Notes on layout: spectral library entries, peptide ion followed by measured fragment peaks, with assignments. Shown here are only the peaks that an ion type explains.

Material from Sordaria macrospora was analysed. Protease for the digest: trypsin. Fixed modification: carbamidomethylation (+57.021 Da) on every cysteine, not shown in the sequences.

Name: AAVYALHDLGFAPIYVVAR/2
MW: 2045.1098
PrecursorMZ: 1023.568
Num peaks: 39
175.1187 10 y(1)
242.1490 19 b(3)
246.1557 3 y(2)
251.1520 4 internal LH
253.0933 13 internal HD
334.1771 6 internal AVY
345.2238 8 y(3)
366.1772 10 internal LHD
405.2139 17 b(4)
437.2148 5 internal ALHD
444.2939 5 y(4)
448.2547 14 a(5)
473.2770 6 internal PIYV
476.2496 32 b(5)
561.3402 6 a(6)
589.3374 17 b(6)
607.3569 8 y(5)
698.3979 11 a(7)
726.3918 20 b(7)
729.3984 13 y(13)++
817.4924 43 y(7)
841.4185 39 b(8)
888.5317 41 y(8)
926.5103 5 a(9)
954.5057 21 b(9)
1011.5237 11 b(10)
1015.0560 7 precursor-NH3++
1035.5941 22 y(9)
1092.6200 87 y(10)
1158.5911 11 b(11)
1205.7035 73 y(11)
1229.6300 15 b(12)
1320.7286 100 y(12)
1440.7737 6 y(13)-NH3
1457.7885 84 y(13)
1570.8722 23 y(14)
1571.8752 29 y(14) 13C
1641.9128 10 y(15)
1642.9159 18 y(15) 13C
Chance of being right: 0.99

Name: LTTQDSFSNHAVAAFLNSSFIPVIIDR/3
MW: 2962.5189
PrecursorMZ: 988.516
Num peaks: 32
215.1392 4 b(2)
228.1331 3 internal LN
230.1133 2 internal TQ
233.1667 1 internal FL-CO
261.1591 3 internal FL
290.1479 10 y(2)
298.1768 3 b(3)-H2O
310.2123 2 internal IPV
315.1632 1 internal LNS
345.1415 3 internal TQD
375.2001 2 internal FLN
403.2310 5 y(3)
516.3129 7 y(4)
651.2989 1 b(12)++
686.8265 2 b(13)++
695.4138 2 y(6)-NH3
712.4361 100 y(6)
825.5193 21 y(7)
972.5929 28 y(8)
1059.6165 26 y(9)
1131.5269 2 b(10)
1146.6561 40 y(10)
1202.5287 2 b(11)
1243.6572 8 y(11)-NH3
1260.6989 52 y(11)
1301.5894 17 b(12)
1372.6283 7 b(13)
1443.6868 11 b(14)
1520.8309 3 y(13)
1590.7273 8 b(15)
1662.8953 2 y(15)
1663.9102 3 y(15) 13C
Chance of being right: 0.99